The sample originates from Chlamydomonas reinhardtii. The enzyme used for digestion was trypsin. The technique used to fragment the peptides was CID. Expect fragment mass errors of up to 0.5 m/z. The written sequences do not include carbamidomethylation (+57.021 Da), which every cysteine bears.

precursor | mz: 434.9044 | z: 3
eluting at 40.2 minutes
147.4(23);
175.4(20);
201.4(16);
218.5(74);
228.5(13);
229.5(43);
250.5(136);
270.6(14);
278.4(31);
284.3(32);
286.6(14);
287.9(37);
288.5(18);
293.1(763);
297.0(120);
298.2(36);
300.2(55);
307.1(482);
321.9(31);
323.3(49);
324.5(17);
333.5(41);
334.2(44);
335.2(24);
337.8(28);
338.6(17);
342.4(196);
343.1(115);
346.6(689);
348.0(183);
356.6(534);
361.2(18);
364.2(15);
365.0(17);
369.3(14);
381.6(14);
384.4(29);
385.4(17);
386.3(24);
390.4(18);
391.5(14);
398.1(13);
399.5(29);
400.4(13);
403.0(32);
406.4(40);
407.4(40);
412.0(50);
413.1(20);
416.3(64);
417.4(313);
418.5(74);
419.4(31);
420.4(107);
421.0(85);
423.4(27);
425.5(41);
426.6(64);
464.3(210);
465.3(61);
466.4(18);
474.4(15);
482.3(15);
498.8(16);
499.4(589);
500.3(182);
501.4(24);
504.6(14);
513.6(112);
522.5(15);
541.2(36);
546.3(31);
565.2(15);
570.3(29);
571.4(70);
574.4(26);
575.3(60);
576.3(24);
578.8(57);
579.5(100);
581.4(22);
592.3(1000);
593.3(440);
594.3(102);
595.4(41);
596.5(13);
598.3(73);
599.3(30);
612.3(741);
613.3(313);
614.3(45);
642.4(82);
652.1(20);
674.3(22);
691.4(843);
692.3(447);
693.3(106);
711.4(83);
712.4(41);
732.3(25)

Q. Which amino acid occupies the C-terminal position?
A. It is lysine (K).

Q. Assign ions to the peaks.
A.
307.1  b5++
346.6  y5++
356.6  b6++
420.4  b7++
464.3  y3
465.3  y3 isotope
499.4  b4
500.3  b4 isotope
513.6  b8++
575.3  y4-NH3
576.3  y4-NH3 isotope
578.8  b9++
592.3  y4
593.3  y4 isotope
612.3  b5
613.3  b5 isotope
691.4  y5
692.3  y5 isotope
711.4  b6
712.4  b6 isotope

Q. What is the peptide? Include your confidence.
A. IRNDIVQWMK
Confidence in the match: confident, 99%

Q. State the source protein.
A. Alpha-amylase (CHLRE_08g362450v5, A0A2K3DGK5), residues 453 to 462.